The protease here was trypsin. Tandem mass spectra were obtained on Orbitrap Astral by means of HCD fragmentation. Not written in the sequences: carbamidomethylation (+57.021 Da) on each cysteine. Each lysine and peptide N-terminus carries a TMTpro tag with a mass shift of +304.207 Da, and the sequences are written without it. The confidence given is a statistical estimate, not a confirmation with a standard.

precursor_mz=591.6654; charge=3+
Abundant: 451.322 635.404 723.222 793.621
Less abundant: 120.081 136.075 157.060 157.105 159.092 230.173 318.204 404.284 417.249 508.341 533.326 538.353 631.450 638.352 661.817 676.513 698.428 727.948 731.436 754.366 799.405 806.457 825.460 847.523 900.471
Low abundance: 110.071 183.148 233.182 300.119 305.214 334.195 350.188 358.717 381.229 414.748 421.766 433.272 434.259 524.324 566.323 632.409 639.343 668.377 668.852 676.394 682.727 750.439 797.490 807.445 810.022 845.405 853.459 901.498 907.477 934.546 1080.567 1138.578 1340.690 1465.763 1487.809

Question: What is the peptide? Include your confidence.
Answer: FNTWLGDPSK - 0.99

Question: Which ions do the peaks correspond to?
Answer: 451.322 is y1; 538.353 is y2; 635.404 is y3; 318.204 is y3++; 750.439 is y4; 807.445 is y5; 566.323 is b2; 853.459 is b4; 1138.578 is b7; 825.460 is a4; 300.119 is int DPS; 120.081 is F immonium; 159.092 is W immonium; 305.214 is intact tag

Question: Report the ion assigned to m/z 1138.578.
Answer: Identity of m/z 1138.578: b7 - the first 7 residues (FNTWLGD), charge 1+.

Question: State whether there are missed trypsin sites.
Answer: There are none.

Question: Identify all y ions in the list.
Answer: y1, y2, y3, y4 and y5.

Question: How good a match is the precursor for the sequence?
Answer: That is an error of -0.6 ppm, since the calculated m/z is 591.6657.